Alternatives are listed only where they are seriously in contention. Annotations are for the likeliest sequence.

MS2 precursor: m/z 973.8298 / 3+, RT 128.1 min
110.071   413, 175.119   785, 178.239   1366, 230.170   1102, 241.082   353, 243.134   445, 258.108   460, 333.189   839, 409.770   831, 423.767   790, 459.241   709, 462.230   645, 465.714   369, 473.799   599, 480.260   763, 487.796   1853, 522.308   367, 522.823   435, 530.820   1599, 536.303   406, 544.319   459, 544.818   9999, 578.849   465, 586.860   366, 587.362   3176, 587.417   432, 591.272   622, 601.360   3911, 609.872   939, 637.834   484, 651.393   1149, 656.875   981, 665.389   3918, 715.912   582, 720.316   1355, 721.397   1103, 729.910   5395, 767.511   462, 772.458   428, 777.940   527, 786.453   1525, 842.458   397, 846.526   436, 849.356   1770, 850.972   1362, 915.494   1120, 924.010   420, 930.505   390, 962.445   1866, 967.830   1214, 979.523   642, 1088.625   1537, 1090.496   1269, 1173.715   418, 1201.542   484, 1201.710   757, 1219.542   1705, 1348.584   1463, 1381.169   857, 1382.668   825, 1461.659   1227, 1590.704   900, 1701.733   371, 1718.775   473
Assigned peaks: y1 (175.119), y3 (333.189), y4 (462.230), y5 (591.272), y6 (720.316), y7 (849.356), y8 (962.445), y9 (1090.496), y10 (1219.542), y11 (1348.584), y12 (1461.659), y13 (1590.704), y14 (1718.775), b3 (846.526), b3 2+ (423.767), b4 2+ (487.796), b5 (1088.625), b5 2+ (544.818), b6 (1201.710), b6 2+ (601.360), b7 2+ (665.389), b8 2+ (729.910), b9 2+ (786.453), b10 2+ (850.972), b11 2+ (915.494), b12 2+ (979.523), y10-H2O (1201.542), y14-NH3 (1701.733), b5-NH3 2+ (536.303), b7-NH3 2+ (656.875), b8-NH3 2+ (721.397), b9-NH3 2+ (777.940), b10-NH3 2+ (842.458), a6 (1173.715), p-H2O 3+ (967.830), int(EL) (243.134), int(QE) (258.108), cleaved tag (230.170)
Candidate: [TMT6plex]-K[TMT6plex]MQQNIQELEEQLEEEESAR
Confidence in the match: 99%
PTMs: a TMT 6/10/11-plex tag on the N-terminus and a TMT 6/10/11-plex tag on K1
Elemental formula: C116[13C]8H205N31[15N]2O45S
Error: -0.7 ppm
Measured neutral mass: 2918.468 Da
Order taken from the database: K1-Q3, S18-A19

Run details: Sample species: Felis catus. The sample: material: kidney medulla. Digested with trypsin. Acquisition was done on Orbitrap Fusion Lumos.